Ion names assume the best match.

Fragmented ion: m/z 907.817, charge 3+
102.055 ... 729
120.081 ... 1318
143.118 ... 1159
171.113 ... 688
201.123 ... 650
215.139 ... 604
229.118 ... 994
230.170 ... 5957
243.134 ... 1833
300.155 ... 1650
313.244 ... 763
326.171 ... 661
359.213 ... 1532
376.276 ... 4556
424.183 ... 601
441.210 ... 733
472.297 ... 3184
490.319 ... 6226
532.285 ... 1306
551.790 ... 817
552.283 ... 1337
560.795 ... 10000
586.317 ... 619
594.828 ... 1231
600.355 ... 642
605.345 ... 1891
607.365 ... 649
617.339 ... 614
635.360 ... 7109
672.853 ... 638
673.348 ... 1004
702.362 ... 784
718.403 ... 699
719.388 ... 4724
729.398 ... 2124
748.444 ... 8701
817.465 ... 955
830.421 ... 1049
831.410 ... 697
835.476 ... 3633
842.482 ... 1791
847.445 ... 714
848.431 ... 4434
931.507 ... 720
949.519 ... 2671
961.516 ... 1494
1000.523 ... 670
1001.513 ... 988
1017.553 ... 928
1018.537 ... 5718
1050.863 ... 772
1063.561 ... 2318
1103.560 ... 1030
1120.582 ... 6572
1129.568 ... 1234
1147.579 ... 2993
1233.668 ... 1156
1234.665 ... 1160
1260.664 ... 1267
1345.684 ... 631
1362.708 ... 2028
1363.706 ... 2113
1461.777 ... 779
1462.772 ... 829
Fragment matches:
E immonium	102.06
internal-GI-CO	143.12
internal-GI	171.11
internal-LS	201.12
internal-IE-CO	215.14
internal-EV	229.12
whole tag	230.17
internal-IE	243.13
internal-GIE	300.16
b1	359.21
y1	376.28
b2	472.30
y2	490.32
y3	605.35
a3	607.37
b3	635.36
y4-NH3	702.36
y4	719.39
b4	748.44
b5-H2O	817.47
y5-H2O	830.42
y5-NH3	831.41
b5	835.48
y5	848.43
b6-H2O	931.51
b6	949.52
y6	961.52
y7-H2O	1000.52
y7-NH3	1001.51
y7	1018.54
b7	1063.56
b8-NH3	1103.56
b8	1120.58
y8-H2O	1129.57
y8	1147.58
b9	1233.67
b9 isotope	1234.67
y9	1260.66
b10-NH3	1345.68
b10	1362.71
b10 isotope	1363.71
b11	1461.78
b11 isotope	1462.77
Peptide candidates:
  (tmt)-ELYLSNNGIEVIEGLENN(deam)NK(tmt) | 0.98
Modifications: a TMT 6/10/11-plex tag on the N-terminus, deamidation on N18 and a TMT 6/10/11-plex tag on K20; Calculated monoisotopic mass: 2720.4274 Da; Matched intensity: 77%; Bonds covered: 19 of 19; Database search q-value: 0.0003; Neutral mass: 2720.429 Da

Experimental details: The origin of the sample is Mus musculus. Digestion: trypsin. Mass spectrometer: Orbitrap Fusion Lumos.